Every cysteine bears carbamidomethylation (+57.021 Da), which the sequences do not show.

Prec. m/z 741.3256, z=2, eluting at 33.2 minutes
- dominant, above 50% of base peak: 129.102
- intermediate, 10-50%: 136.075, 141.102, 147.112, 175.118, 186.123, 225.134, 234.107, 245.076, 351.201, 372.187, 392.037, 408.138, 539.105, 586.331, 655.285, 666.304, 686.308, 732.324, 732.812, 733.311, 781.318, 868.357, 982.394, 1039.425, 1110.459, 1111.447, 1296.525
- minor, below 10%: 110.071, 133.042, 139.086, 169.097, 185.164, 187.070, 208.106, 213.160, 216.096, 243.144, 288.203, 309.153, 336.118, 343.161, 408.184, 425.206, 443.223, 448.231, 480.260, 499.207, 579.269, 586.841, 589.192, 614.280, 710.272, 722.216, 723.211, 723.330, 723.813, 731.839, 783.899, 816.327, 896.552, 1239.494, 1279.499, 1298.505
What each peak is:
b2 186.123
y9 1039.425
y10 1110.459
y12 1296.525
y5 666.304
y7 868.357
y1 175.118
prec-H2O^2 732.324
prec-NH3^2 M+1 733.311
y8 982.394
prec-NH3^2 732.812
b3-H2O 225.134
b4 372.187
y11 1239.494
b3 243.144
b2-NH3 169.097
b7 614.280
internal GE 187.070
y3 448.231
y2 288.203
b5 443.223
immonium C(cam) 133.042
y12-NH3 1279.499
y4 579.269
Peptide call: GKGEAGNSDSMCLR (prob. 0.99)
Molecular formula: C56H96N20O23S2
Monoisotopic mass: 1480.6399 Da
Mass error: -2.2 ppm
Intensity explained: 48%
Cleavages seen: 11 of 13
Taxon: Homo sapiens
Precursor neutral mass: 1480.637 Da
Residues the ladder does not order: G1-K2, S8-D9

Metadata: The biological source of the sample is Homo sapiens. Proteolytic enzyme: trypsin. Fragment ions were generated by HCD.